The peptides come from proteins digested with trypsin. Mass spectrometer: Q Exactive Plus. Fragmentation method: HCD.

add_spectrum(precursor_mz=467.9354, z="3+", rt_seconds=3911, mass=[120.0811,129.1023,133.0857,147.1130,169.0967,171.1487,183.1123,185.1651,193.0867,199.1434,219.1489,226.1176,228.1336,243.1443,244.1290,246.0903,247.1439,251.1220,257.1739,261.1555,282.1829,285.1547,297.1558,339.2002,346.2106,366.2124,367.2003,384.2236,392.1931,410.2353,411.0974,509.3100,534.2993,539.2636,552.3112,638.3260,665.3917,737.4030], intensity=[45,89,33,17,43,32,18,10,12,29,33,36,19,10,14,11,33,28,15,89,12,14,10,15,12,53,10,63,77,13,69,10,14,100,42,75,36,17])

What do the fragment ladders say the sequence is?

Precursor neutral mass is 1400.784 Da (m/z 467.9354, charge state 3+).

y series, C-terminal end first, starting from the mass of water plus a proton (19.018):
y1 147.1130: +128.0952 = K
y2 261.1555: +114.0425 = N
y3 392.1931: +131.0376 = M
y4 539.2636: +147.0705 = F
y5 638.3260: +99.0624 = V
y6 737.4030: +99.0770 = V
Whole peptide (MH+) minus the last y ion: 664.39 = an unread stretch

With a proton (1.007) as the starting point, the b ladder from the N-terminus reads:
b2 228.1336: +227.1263 = a gap consistent with A + R, or L/I + N, or Q + V
b3 285.1547: +57.0211 = G
b4 384.2236: +99.0689 = V
b6 552.3112: +168.0876 = a gap consistent with A + P
b7 665.3917: +113.0805 = L/I

Together the steps give (227.1263 Da)GV(168.0876 Da)LVVFMNK, with each open stretch written as its mass. Mass does not tell L from I, so L stands for either.

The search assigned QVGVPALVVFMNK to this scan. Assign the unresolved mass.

227.1263 Da is QV, whose residues add up to 227.127.
168.0876 Da is PA, whose residues add up to 168.090.
Its calculated mass is 1400.785 Da, and the precursor gives 1400.784.

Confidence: 99%
Fragment matches: imm. F (120.0811) | y1-H2O (129.1023) | y1 (147.1130) | int(PA) (169.0967) | int(VV-CO) (171.1487) | int(VV) (199.1434) | int(VF-CO) (219.1489) | b2 (228.1336) | y2-H2O (243.1443) | y2-NH3 (244.1290) | int(MN) (246.0903) | int(VF) (247.1439) | y2 (261.1555) | int(PAL) (282.1829) | b3 (285.1547) | int(VVF) (346.2106) | b4-H2O (366.2124) | b4-NH3 (367.2003) | b4 (384.2236) | y3 (392.1931) | b6-H2O (534.2993) | y4 (539.2636) | b6 (552.3112) | y5 (638.3260) | b7 (665.3917) | y6 (737.4030)